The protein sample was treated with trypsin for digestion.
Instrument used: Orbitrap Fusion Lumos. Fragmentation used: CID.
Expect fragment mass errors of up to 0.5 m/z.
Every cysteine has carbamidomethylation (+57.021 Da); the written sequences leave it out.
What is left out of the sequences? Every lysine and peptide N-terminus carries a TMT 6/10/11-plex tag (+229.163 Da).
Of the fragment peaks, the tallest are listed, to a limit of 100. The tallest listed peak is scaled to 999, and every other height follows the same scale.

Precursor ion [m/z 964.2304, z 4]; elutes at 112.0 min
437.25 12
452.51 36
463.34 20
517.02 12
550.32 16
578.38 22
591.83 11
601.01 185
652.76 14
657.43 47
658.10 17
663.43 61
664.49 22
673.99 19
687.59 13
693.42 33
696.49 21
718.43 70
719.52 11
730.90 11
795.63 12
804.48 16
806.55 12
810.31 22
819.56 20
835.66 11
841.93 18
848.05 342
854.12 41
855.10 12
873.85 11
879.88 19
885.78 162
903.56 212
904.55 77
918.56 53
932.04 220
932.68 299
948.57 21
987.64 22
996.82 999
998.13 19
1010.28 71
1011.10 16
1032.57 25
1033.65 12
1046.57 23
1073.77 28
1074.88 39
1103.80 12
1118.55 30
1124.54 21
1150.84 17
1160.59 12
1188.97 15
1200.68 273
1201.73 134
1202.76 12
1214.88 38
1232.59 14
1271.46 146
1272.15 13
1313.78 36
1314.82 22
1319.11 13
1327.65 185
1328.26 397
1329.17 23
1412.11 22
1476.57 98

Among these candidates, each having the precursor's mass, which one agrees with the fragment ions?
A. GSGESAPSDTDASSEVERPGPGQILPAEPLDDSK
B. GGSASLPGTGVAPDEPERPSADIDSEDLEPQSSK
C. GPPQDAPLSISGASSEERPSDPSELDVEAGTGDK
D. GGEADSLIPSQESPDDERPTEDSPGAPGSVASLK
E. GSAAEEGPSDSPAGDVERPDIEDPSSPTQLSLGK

Option A: GSGESAPSDTDASSEVERPGPGQILPAEPLDDSK.

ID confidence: near certain
Peaks accounted for: {"463.34": "y2", "578.38": "y3", "693.42": "y4", "903.56": "y6", "452.51": "y6^2", "1032.57": "y7", "1200.68": "y9", "601.01": "y9^2", "1313.78": "y10", "657.43": "y10^2", "932.04": "y16^2", "1010.28": "y17^2", "1074.88": "y18^2", "718.43": "b6", "1118.55": "b10", "918.56": "b17^2", "996.82": "b18^2", "1073.77": "b20^2", "1214.88": "b23^2", "1271.46": "b24^2", "1327.65": "b25^2", "987.64": "b18-H2O^2", "1476.57": "b28^2 or y26^2", "719.52": "b6 13C", "904.55": "y6 13C", "1033.65": "y7 13C", "1201.73": "y9 13C", "1314.82": "y10 13C"}